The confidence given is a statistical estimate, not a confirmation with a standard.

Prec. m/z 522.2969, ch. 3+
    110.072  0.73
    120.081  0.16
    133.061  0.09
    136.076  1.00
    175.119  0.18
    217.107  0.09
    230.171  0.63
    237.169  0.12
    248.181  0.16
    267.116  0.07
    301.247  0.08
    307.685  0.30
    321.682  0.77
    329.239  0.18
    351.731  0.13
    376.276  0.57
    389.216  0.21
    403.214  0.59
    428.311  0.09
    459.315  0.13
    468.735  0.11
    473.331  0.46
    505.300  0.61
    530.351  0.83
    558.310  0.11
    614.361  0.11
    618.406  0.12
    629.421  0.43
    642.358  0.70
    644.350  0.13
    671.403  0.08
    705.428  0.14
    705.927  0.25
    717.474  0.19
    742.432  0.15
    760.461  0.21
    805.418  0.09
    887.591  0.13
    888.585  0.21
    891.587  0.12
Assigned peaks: immonium H 110.072, immonium F 120.081, immonium Y 136.076, tag ion 230.171, y2++ 237.169, b3++ 321.682, y1 376.276, b4++ 403.214, b5++ 468.735, y2 473.331, b2 505.300, y3 530.351, a3 614.361, y4 629.421, b3 642.358, y5 760.461, b4 805.418
Rank 1: [TMT6plex]-FQHYMVGPK[TMT6plex] (99%)
Precursor mass error: +3.3 ppm
Share of listed intensity explained: 71%
Backbone bonds with an ion: 7 of 8
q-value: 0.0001
Neutral mass: 1563.869 Da

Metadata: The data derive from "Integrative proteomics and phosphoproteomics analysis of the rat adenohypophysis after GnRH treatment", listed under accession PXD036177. Organism(s): Rattus norvegicus. Sample details: material: adenohypophysis; multiplexed conditions: negative control and GnRH (gonadorelin) treated. Protease: trypsin. Instrument used: Q Exactive HF. Fragmentation used: HCD.